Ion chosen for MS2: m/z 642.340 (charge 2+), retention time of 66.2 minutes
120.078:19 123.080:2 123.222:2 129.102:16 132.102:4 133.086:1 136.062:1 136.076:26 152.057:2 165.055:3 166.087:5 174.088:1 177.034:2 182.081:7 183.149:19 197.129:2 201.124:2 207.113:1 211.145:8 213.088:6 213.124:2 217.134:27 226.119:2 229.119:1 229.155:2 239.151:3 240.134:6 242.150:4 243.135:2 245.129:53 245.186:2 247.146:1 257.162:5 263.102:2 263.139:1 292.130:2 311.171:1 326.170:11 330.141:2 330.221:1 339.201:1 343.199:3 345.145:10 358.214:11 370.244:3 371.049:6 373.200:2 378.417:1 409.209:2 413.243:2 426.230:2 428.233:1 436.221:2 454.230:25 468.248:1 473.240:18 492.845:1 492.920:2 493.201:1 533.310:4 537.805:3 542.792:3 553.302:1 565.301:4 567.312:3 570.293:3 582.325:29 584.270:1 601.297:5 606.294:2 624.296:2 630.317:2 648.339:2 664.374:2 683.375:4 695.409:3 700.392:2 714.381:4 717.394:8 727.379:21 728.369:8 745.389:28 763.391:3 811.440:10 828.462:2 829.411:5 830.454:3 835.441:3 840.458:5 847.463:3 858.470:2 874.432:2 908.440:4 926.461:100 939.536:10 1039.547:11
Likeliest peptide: FPIPDLQKYY
Match probability: 99%
Theoretical neutral mass: 1282.6598 Da | Explained intensity: 69% | Measured neutral mass: 1282.665 Da
Marked peaks: y1 +Y = 182.081, y2 +Y = 345.145, y3 +K = 473.240, y4 +Q = 601.297, y5 +L = 714.381, y6 +D = 829.411, y7 +P = 926.461, y8 +I = 1039.547, b2 +FP = 245.129, b3 +I = 358.214, b5 +PD = 570.293, b6 +L = 683.375, b7 +Q = 811.440, b8 +K = 939.536, y4-NH3 = 584.270, b9-H2O(2+) = 542.792, a2 = 217.134, a3 = 330.221, internal PI-CO = 183.149, internal DL-CO = 201.124, internal PI = 211.145, internal PD = 213.088, internal DL = 229.119, internal LQ = 242.150, internal QK = 257.162, internal IPD = 326.170, internal LQK = 370.244, internal PDLQ = 454.230, internal LQKY = 533.310, internal PDLQK = 582.325, internal PDLQKY = 745.389, Imm-Y = 136.076

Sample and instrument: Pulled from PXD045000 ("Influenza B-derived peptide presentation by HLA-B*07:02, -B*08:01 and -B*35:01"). The sample was obtained from Homo sapiens. Sample conditions: strain: C1R.B*35:01; material: B-lymphoblastoid cells; genotype: transfected with HLA-B*35:01; treatment: uninfected; extract: HLA class I peptides immunopurified with W6/32 antibody; fraction: pool 3. No enzymatic digestion preceded the measurement of these peptides. MS instrument: Q Exactive.